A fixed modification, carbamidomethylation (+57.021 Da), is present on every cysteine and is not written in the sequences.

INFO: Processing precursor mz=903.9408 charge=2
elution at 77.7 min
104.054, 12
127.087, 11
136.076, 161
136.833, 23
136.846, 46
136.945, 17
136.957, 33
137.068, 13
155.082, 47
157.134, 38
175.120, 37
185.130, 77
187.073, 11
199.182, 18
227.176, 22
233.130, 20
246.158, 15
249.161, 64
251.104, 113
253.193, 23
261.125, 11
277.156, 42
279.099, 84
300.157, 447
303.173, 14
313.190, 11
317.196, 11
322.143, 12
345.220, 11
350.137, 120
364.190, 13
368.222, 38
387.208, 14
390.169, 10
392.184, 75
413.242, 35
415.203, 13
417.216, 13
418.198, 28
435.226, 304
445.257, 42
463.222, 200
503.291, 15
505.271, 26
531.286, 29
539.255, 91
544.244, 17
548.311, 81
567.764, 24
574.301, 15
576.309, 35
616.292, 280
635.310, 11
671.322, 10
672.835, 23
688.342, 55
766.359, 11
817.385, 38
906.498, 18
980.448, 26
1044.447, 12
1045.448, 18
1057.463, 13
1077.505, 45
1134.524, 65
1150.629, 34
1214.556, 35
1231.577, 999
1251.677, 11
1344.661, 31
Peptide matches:
* LADYIPGPYENEQAAR: very high, 99%
Monoisotopic mass: 1805.8584 Da; Precursor error: +4.8 ppm; Intensity explained: 86%; Bonds covered: 14 of 15; Source protein: Cytochrome b-c1 complex catalytic subunit, mitochondrial (CYT1, A0A1D8PHA3); Order not shown by the fragments: L1-A2
Fragment matches:
127.087,internal PG-CO
136.076,Y immonium
155.082,internal PG
157.134,a2
175.120,y1
185.130,b2
187.073,internal AD
233.130,internal PY-CO
246.158,y2
249.161,internal YI-CO
251.104,internal DY-CO
261.125,internal PY
277.156,internal YI
279.099,internal DY
300.157,b3
317.196,y3
350.137,internal ADY
390.169,internal PYE
392.184,internal DYI
415.203,internal PGPY
435.226,a4
445.257,y4
463.222,b4
539.255,y9(2+)
544.244,internal PGPYE
548.311,a5
567.764,y10(2+)
574.301,y5
576.309,b5
616.292,y11(2+)
672.835,y12(2+)
688.342,y6
817.385,y7
980.448,y8
1077.505,y9
1134.524,y10
1214.556,y11-NH3
1231.577,y11
1344.661,y12

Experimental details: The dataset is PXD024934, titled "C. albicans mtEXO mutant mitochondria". The sample under study is from Candida albicans. Conditions of this sample: material: isolated mitochondria; extract: FASP trypsin digest. Digestion enzyme: trypsin. Peptides were fragmented with HCD and the spectra were recorded on LTQ Orbitrap Elite.